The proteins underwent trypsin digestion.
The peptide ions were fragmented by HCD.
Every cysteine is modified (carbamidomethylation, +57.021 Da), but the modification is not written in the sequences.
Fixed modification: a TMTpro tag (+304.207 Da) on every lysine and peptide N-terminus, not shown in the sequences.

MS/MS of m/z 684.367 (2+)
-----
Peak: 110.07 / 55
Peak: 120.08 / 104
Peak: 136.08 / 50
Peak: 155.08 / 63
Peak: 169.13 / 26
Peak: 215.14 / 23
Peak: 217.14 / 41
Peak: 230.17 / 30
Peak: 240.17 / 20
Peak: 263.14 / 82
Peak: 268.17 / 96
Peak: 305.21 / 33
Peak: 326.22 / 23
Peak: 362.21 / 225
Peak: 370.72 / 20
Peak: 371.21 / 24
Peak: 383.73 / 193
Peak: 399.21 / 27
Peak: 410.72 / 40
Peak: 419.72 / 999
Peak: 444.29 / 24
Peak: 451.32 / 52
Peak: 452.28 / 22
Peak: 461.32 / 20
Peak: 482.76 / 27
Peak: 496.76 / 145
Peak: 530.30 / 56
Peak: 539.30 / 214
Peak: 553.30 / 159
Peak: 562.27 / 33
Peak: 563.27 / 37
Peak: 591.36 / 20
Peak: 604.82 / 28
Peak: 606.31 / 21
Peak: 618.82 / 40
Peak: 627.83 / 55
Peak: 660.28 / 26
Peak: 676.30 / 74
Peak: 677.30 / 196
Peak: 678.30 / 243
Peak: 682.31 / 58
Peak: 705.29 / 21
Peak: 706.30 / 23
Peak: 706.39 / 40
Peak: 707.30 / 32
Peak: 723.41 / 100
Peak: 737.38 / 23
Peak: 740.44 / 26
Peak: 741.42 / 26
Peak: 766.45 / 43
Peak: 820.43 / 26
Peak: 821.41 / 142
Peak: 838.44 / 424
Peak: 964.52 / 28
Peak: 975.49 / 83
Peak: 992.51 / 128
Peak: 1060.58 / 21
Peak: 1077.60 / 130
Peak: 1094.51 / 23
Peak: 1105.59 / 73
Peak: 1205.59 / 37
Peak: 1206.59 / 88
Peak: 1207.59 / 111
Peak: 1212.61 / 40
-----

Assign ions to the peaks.
419.72  b4++
838.44  b4
553.30  b7++
496.76  b6++
821.41  b4-NH3
1077.60  a7
992.51  b6
120.08  imm. F
723.41  b3
268.17  int. PGL
975.49  b6-NH3
263.14  y2
1105.59  b7
155.08  int. PG
530.30  y5
706.39  b3-NH3
618.82  b8++
410.72  b4-H2O++
305.21  whole tag
964.52  a6
399.21  int. PGLM
820.43  b4-H2O
461.32  b1
591.36  b2-NH3

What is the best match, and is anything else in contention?
  RFDDPGLML - firm, 99%